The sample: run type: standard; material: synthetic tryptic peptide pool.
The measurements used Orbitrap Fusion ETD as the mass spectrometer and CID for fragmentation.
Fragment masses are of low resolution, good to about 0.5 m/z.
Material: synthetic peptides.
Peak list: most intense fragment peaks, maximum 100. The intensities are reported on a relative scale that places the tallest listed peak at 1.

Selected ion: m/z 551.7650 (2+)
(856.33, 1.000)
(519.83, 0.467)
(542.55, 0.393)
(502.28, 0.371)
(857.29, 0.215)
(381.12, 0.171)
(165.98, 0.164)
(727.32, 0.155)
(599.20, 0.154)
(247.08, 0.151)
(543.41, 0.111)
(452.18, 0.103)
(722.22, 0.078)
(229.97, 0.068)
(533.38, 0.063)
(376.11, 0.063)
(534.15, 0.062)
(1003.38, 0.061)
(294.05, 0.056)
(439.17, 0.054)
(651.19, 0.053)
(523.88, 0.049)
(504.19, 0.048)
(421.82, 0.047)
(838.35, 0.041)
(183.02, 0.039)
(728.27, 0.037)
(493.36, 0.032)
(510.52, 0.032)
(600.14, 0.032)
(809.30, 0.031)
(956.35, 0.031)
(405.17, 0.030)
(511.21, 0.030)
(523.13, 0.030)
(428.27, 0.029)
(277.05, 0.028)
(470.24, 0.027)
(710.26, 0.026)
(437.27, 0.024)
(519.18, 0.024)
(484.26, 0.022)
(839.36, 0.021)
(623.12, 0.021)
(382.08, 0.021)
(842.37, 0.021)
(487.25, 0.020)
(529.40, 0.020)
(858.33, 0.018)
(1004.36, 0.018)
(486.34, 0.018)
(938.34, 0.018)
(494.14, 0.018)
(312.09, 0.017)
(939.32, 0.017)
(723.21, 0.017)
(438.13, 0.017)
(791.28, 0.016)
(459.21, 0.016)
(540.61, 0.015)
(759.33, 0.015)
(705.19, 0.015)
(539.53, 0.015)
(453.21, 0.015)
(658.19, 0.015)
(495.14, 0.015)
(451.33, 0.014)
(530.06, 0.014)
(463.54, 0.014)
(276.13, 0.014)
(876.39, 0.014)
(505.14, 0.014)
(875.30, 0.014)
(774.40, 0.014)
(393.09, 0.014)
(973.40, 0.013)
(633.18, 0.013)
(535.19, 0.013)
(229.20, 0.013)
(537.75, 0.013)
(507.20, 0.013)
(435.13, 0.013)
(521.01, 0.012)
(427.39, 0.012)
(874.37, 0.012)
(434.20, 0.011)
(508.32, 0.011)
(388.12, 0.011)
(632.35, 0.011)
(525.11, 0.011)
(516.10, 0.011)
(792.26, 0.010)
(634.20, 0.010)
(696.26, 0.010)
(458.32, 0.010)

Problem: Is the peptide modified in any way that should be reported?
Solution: Yes: oxidation on M2.

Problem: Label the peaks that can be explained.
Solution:
294.05  y2 +FK
381.12  y3 +S
452.18  y4 +A
599.20  y5 +F
727.32  y6 +Q
856.33  y7 +E
1003.38  y8 +M[Oxidation]
502.28  y8^2
247.08  b2 +VM[Oxidation]
376.11  b3 +E
504.19  b4 +Q
651.19  b5 +F
722.22  b6 +A
809.30  b7 +S
956.35  b8 +F
277.05  y2-NH3
710.26  y6-NH3
838.35  y7-H2O
542.55  p-H2O^2
382.08  y3+i
453.21  y4+i
505.14  b4+i
600.14  y5+i
723.21  b6+i
728.27  y6+i
857.29  y7+i
1004.36  y8+i

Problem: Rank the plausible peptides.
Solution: VM[Oxidation]EQFASFK
Posterior probability: 99%

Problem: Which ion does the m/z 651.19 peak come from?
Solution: Ion b5 is the peak at m/z 651.19: the first 5 residues (VMEQF), charge 1+.